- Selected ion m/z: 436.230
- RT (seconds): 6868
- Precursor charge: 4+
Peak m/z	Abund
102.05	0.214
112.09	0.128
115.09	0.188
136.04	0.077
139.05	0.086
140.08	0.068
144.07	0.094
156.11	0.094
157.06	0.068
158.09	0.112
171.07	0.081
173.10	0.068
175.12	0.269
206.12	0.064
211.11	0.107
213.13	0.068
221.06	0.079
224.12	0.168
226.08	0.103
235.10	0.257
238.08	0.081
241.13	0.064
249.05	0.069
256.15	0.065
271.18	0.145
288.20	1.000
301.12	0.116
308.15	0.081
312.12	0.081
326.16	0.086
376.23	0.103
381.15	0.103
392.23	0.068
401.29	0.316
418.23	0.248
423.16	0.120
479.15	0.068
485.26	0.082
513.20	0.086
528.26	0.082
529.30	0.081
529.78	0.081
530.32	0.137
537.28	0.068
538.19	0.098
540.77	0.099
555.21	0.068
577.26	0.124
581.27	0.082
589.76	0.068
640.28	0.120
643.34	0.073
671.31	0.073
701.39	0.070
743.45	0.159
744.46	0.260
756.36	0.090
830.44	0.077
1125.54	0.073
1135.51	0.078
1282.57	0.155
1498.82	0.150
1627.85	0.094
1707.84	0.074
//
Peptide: NEGRDLAREGNEIIR (very strong)
Monoisotopic mass: 1740.8867 Da; Matched intensity: 43%; Backbone bonds with an ion: 11 of 14; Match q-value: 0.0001; Observed mass: 1740.891 Da; Order taken from the database: D5-A7, G10-N11
Peak annotations: 175.12: y1 | 288.20: y2 | 401.29: y3 | 530.32: y4 | 701.39: y6 | 830.44: y7 | 643.34: y11²⁺ | 1498.82: y13 | 1627.85: y14 | 301.12: b3 | 756.36: b7 | 671.31: b12²⁺ | 158.09: y1-NH3 | 271.18: y2-NH3 | 485.26: y8-NH3²⁺ | 226.08: b2-H2O | 555.21: b5-NH3 | 540.77: b10-H2O²⁺ | 102.05: Imm-E | 112.09: Imm-R-NH3

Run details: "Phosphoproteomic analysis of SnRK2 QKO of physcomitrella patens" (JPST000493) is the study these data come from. Experimental condition: organism: Physcomitrella patens. The digest was prepared with trypsin. MS/MS acquired on TripleTOF 5600.